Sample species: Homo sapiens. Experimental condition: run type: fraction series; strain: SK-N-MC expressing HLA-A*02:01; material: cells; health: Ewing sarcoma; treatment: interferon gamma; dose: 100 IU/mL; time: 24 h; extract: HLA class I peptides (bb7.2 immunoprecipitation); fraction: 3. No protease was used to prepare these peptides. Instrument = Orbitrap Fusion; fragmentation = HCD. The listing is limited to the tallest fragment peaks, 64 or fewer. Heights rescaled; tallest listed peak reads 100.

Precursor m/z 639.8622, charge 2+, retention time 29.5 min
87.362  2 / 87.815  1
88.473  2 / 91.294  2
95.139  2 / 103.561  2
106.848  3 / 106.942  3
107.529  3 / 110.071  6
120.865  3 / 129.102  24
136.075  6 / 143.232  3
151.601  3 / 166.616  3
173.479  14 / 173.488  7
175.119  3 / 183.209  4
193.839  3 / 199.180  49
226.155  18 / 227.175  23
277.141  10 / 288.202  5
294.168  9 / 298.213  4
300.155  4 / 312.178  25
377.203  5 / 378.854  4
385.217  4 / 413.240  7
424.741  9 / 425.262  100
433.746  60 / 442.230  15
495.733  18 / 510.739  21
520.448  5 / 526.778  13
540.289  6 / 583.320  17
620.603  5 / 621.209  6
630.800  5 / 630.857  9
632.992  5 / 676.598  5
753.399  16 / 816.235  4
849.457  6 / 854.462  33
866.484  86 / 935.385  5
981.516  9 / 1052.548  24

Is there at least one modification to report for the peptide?
The answer is no.

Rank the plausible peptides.
IIADPKTDHRL
Confidence in the match: 99%
Alternatives: none close

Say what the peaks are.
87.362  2 unknown / 87.815  1 unknown
88.473  2 unknown / 91.294  2 unknown
95.139  2 unknown / 103.561  2 unknown
106.848  3 unknown / 106.942  3 unknown
107.529  3 unknown / 110.071  6 immonium H
120.865  3 unknown / 129.102  24 unknown
136.075  6 unknown / 143.232  3 unknown
151.601  3 unknown / 166.616  3 unknown
173.479  14 unknown / 173.488  7 unknown
175.119  3 unknown / 183.209  4 unknown
193.839  3 unknown / 199.180  49 a2
226.155  18 int PK / 227.175  23 b2
277.141  10 unknown / 288.202  5 y2
294.168  9 int HR / 298.213  4 b3
300.155  4 int IAD / 312.178  25 unknown
377.203  5 unknown / 378.854  4 unknown
385.217  4 y6^2+ / 413.240  7 b4
424.741  9 y7-H2O^2+ / 425.262  100 y3
433.746  60 y7^2+ / 442.230  15 int DPKT
495.733  18 unknown / 510.739  21 unknown
520.448  5 unknown / 526.778  13 y9^2+
540.289  6 y4 / 583.320  17 y10^2+
620.603  5 unknown / 621.209  6 unknown
630.800  5 unknown / 630.857  9 precursor-H2O^2+
632.992  5 unknown / 676.598  5 unknown
753.399  16 unknown / 816.235  4 unknown
849.457  6 y7-NH3 / 854.462  33 b8
866.484  86 y7 / 935.385  5 unknown
981.516  9 y8 / 1052.548  24 y9

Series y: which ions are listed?
y2, y3, y4, y6, y7, y8, y9 and y10.